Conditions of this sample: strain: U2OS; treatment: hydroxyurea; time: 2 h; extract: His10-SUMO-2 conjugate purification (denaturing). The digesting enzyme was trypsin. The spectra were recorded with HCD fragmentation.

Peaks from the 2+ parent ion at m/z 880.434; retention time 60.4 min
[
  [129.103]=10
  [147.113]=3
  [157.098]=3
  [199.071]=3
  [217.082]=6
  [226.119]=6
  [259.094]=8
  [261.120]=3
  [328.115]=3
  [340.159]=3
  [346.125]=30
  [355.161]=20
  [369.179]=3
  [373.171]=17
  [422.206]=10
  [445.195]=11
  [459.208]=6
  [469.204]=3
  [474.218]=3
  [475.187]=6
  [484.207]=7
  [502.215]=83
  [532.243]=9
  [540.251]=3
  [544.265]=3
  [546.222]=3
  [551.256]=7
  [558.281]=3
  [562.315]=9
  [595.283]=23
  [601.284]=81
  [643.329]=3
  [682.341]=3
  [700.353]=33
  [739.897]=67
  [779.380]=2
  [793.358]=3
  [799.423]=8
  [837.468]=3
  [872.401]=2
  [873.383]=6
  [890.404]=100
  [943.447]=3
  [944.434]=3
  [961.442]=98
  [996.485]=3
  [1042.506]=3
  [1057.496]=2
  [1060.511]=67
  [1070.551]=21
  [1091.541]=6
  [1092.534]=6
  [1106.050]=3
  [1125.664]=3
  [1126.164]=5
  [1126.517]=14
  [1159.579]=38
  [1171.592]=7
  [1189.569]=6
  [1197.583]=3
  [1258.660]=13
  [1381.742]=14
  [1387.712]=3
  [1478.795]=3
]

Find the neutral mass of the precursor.
The m/z less the proton mass (1.00728), all multiplied by 2, is 1758.853 Da.

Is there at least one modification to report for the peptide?
Yes, report carbamylation on the N-terminus.

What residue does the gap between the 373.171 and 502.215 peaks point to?
With a residue mass of 129.043, glutamate (E) matches the gap of 129.044.

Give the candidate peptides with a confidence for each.
(carb)-LSEEVVVAPNQESGMK
Confidence: confident, 99%

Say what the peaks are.
a1 = 129.103; y1 = 147.113; b1 = 157.098; internal SE-H2O = 199.071; internal SE = 217.082; b2-H2O = 226.119; internal EE = 259.094; internal SEE-H2O = 328.115; internal PNQ = 340.159; internal SEE = 346.125; b3-H2O = 355.161; b3 = 373.171; y4 = 422.206; internal SEEV = 445.195; internal PNQE = 469.204; a4 = 474.218; b4-H2O = 484.207; b4 = 502.215; y5 = 551.256; b5 = 601.284; b6-H2O = 682.341; b6 = 700.353; y7 = 793.358; b7 = 799.423; y8-H2O = 872.401; y8-NH3 = 873.383; y8 = 890.404; y9 = 961.442; y10-H2O = 1042.506; y10 = 1060.511; y11 = 1159.579; y12 = 1258.660

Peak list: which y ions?
y1, y4, y5, y7, y8, y9, y10, y11 and y12.

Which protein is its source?
Zinc finger CCCH domain-containing protein 14 (ZC3H14, Q6PJT7), residues 474 to 489.

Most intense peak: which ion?
What appears at m/z 890.404 is y8, namely the last 8 residues (PNQESGMK), charge 1+.

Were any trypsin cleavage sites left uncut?
None were missed.